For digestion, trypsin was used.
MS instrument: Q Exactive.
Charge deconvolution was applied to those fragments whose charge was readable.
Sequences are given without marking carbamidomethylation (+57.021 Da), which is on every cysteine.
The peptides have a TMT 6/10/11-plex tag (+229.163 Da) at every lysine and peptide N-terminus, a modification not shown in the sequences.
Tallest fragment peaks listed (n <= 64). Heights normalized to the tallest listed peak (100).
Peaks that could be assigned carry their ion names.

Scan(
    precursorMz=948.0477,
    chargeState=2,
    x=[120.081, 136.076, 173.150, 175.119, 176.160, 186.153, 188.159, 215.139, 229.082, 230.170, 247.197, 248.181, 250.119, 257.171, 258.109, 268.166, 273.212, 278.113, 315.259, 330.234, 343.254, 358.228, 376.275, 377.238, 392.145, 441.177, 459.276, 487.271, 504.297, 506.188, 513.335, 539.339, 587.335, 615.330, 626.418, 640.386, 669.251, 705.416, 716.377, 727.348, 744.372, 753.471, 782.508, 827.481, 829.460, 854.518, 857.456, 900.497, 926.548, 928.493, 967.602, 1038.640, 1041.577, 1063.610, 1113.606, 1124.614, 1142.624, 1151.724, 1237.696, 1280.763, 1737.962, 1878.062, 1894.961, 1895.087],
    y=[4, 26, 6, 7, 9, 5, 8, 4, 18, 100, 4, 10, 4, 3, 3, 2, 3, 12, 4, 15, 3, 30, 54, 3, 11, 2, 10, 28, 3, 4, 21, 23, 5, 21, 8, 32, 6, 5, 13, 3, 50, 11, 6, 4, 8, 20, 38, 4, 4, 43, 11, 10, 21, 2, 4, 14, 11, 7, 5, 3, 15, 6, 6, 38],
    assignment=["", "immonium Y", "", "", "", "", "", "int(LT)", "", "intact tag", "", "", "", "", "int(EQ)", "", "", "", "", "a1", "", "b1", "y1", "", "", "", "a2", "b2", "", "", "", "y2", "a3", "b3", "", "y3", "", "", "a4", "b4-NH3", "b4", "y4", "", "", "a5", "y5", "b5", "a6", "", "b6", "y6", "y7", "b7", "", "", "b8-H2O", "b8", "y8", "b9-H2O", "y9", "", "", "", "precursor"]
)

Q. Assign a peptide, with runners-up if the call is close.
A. QEQELALTITYK - 99%